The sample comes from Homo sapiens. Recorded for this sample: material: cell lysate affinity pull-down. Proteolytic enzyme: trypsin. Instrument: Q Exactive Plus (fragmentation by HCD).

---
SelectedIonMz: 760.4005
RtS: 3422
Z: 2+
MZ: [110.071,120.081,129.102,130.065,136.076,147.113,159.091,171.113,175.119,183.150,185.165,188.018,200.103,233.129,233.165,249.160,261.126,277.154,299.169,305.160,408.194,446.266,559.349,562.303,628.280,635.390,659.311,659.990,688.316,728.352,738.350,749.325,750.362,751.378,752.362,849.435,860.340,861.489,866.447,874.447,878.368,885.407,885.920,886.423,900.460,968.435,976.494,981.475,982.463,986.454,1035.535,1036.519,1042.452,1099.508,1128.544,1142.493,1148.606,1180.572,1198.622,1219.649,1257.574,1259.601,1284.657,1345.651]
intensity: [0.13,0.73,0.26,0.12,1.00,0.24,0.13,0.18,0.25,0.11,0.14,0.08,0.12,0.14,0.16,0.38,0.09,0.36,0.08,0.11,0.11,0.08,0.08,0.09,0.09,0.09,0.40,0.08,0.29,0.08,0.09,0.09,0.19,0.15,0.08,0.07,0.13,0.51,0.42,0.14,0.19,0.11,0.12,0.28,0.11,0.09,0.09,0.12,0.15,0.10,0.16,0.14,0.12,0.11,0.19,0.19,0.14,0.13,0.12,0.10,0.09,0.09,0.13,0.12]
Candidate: (-17.03)-QIYRDPETLVFR (0.99)
Modified residues: cyclisation to pyroglutamate on the N-terminus
Formula: C70H106N18O20
Calculated monoisotopic mass: 1518.7831 Da
Mass error: +2.2 ppm
Bond coverage: 6 of 11
Labelled peaks: 120.081 [immonium F], 136.076 [immonium Y], 175.119 [y1], 305.160 [y2-NH3], 635.390 [y5], 659.311 [b5], 738.350 [b6-H2O], 861.489 [y7], 885.407 [b7], 968.435 [b8-H2O], 976.494 [y8], 986.454 [b8], 1198.622 [b10]